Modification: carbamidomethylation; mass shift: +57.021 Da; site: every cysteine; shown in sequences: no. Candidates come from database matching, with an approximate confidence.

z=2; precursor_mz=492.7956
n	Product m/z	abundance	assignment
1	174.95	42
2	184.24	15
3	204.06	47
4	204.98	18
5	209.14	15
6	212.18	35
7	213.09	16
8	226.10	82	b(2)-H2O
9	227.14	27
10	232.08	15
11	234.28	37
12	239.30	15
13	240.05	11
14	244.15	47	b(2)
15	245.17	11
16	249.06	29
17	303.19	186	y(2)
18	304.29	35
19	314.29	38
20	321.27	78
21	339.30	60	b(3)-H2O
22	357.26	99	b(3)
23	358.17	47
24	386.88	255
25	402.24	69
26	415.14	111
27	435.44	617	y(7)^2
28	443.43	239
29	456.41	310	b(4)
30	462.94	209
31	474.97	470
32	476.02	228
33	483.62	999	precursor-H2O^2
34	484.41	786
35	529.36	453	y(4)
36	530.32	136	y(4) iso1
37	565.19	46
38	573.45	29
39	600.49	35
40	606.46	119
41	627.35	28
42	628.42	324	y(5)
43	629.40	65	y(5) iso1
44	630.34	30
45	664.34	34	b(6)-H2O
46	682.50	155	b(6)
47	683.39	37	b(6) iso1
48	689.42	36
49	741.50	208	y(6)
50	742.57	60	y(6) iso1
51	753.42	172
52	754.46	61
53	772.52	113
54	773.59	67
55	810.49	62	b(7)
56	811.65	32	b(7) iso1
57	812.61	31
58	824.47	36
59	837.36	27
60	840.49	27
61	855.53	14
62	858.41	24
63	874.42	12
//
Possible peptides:
  DKLVPEKR (prob. 99%)
Formula: C43H77N13O13 | Theoretical neutral mass: 983.5764 Da | Mass error: +0.3 ppm | Backbone bonds with an ion: 6 of 7 | From protein: Histone acetyltransferase KAT2A (KAT2A, Q92830) | Protein positions: 342-349 | Measured neutral mass: 983.577 Da | Stretches of unproven order: P5-E6

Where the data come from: Species: Homo sapiens. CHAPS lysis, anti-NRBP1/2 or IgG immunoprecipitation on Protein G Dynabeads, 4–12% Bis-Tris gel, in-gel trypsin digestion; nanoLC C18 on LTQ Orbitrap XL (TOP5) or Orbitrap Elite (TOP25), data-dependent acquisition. Conditions of this sample: strain: MCF-7; material: cells; extract: immunoprecipitate, in-gel trypsin digest. For digestion, trypsin was used. Fragment tolerance: 0.5 m/z.